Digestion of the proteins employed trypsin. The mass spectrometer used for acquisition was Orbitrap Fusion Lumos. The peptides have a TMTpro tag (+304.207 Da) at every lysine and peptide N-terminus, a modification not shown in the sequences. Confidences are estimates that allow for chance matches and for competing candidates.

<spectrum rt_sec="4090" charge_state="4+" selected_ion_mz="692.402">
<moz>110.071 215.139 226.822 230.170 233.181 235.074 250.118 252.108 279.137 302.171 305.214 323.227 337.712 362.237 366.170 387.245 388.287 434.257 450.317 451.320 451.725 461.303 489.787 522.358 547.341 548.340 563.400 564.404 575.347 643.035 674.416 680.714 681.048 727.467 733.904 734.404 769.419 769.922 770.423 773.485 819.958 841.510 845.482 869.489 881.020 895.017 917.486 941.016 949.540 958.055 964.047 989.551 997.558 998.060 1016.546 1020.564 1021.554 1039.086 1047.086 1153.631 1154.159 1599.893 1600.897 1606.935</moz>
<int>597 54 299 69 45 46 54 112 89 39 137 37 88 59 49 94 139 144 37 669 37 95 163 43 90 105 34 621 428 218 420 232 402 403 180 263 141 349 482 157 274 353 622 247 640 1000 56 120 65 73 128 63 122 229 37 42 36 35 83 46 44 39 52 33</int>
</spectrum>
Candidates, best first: {"GVNVVLTTGRPYAGVHNYLK": "confident"}
PTMs: only the fixed ones; Share of listed intensity explained: 59%; Bond coverage: 12 of 19
Explained peaks:
y1	451.32
y2	564.40
y3	727.47
y4	841.51
y5++	489.79
y14++	941.02
y15++	997.56
y16++	1047.09
b1	362.24
b2	461.30
b3	575.35
b4	674.42
b5	773.49
b14++	845.48
b15++	895.02
b17++	1020.56
b17+++	680.71
int(LT)	215.14
int(HN)	252.11
immonium H	110.07
tag ion	305.21
b17+++ 13C	681.05
y15++ 13C	998.06